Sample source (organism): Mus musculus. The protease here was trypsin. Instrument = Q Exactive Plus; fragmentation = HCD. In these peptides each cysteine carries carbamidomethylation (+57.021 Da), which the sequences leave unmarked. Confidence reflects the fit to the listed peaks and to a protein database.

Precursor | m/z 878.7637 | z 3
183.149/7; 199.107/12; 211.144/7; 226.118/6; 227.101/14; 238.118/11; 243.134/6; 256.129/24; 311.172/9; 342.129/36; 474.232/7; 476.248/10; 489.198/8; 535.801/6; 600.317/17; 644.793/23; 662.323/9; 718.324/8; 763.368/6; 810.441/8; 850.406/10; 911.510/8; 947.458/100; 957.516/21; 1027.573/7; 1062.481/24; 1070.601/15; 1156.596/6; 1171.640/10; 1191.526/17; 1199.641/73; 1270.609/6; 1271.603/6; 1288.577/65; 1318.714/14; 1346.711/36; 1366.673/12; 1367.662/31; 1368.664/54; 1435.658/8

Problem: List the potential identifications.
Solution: GDTVARPLFLEFPEDPSTWSVDR (99%)

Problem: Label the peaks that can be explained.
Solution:
947.458 y(8)
1199.641 b(11)
1288.577 y(11)
342.129 int(PED)
1346.711 b(12)
1062.481 y(9)
644.793 y(11)++
957.516 b(9)
600.317 b(6)
1191.526 y(10)
1070.601 b(10)
1318.714 a(12)
227.101 int(PE)
199.107 int(PE-CO)
850.406 y(7)
1171.640 a(11)
476.248 y(4)
662.323 y(5)
1435.658 y(12)
489.198 int(FPED)
718.324 y(12)++
810.441 b(8)
183.149 int(PL-CO)
211.144 int(PL)
474.232 y(8)++
763.368 y(6)
243.134 int(LE)
535.801 b(10)++

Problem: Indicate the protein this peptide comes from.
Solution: Lysosomal alpha-glucosidase (Gaa, P70699), residues 720 to 742.

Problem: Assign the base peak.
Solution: The m/z 947.458 peak is y(8), meaning the last 8 residues (PSTWSVDR), charge 1+.